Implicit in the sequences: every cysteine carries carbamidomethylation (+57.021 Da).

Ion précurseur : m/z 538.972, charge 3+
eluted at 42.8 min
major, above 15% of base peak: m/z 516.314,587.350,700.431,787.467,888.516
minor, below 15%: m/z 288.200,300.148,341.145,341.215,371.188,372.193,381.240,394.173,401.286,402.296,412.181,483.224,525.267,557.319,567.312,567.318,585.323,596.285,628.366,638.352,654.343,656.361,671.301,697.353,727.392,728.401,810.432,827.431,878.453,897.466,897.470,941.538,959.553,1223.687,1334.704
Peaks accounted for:
288.200  y(2) +LR
401.286  y(3) +I
516.314  y(4) +D
587.350  y(5) +A
700.431  y(6) +L
787.467  y(7) +S
888.516  y(8) +T
959.553  y(9) +A
585.323  b(5)
656.361  b(6) +A
727.392  b(7) +A
941.538  y(9)-H2O
557.319  y(11)-H2O 2+
567.312  b(5)-H2O
638.352  b(6)-H2O
810.432  b(8)-H2O
897.466  b(9)-H2O
628.366  a(6)
Leading candidate: IIEQTAATSLADILR
Estimated confidence: 99%
Calculated monoisotopic mass: 1613.8988 Da | Bonds covered: 9 of 14 | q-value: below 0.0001 | Protein match: TonB-dependent receptor (CCNA_00028, A0A0H3C5S7) | Location: 91-105 | Taxon: Caulobacter vibrioides

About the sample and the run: The biological source of the sample is Caulobacter vibrioides NA1000. The digesting enzyme was trypsin. The data come from timsTOF Pro.